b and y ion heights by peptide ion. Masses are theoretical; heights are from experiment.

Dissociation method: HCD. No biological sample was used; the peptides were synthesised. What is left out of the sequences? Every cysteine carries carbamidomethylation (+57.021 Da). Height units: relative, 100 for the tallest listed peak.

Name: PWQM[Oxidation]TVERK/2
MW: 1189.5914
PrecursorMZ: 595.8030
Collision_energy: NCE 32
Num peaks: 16
147.113 8 y1
284.139 100 b2
303.214 21 y2
412.198 30 b3
432.257 10 y3
454.237 11 y7++
522.750 12 b8++
531.325 15 y4
547.277 47 y8++
559.233 6 b4
632.373 29 y5
660.281 2 b5
779.408 46 y6
888.392 2 b7
907.467 79 y7
1093.546 21 y8

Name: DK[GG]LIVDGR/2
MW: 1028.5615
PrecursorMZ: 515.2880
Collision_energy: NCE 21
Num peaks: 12
175.119 3 y1
232.140 36 y2
347.167 27 y3
358.172 40 b2
446.236 56 y4
457.775 32 y7++
471.256 42 b3
559.320 72 y5
584.340 36 b4
672.404 100 y6
683.409 18 b5
798.436 19 b6

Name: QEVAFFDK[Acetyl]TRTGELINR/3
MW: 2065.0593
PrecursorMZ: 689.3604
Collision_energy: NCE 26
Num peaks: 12
258.108 6 b2
357.177 3 b3
530.299 2 y9++
615.352 6 y10++
672.865 15 y11++
683.344 100 b11++
746.399 40 y12++
802.442 1 y7
819.934 34 y13++
855.452 32 y14++
904.986 28 y15++
969.508 3 y16++

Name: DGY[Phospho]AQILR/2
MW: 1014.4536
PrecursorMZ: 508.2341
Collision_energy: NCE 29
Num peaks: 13
173.056 10 b2
175.119 30 y1
288.203 48 y2
401.287 49 y3
416.085 35 b3
450.721 12 y7++
487.122 11 b4
529.346 43 y4
600.383 100 y5
615.181 8 b5
728.265 4 b6
843.412 33 y6
900.434 3 y7

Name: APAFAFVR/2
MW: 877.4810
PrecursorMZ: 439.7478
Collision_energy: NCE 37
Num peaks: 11
169.097 83 b2
175.119 40 y1
240.134 12 b3
274.187 7 y2
387.203 6 b4
404.229 21 y7++
421.256 19 y3
492.293 50 y4
639.361 82 y5
710.398 100 y6
807.451 9 y7

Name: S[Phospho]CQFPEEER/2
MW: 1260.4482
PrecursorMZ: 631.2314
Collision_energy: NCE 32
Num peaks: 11
175.119 8 y1
304.162 11 y2
328.036 3 b2
330.153 7 y5++
403.688 3 y6++
433.204 6 y3
456.095 8 b3
562.247 3 y4
659.299 100 y5
806.368 96 y6
934.427 12 y7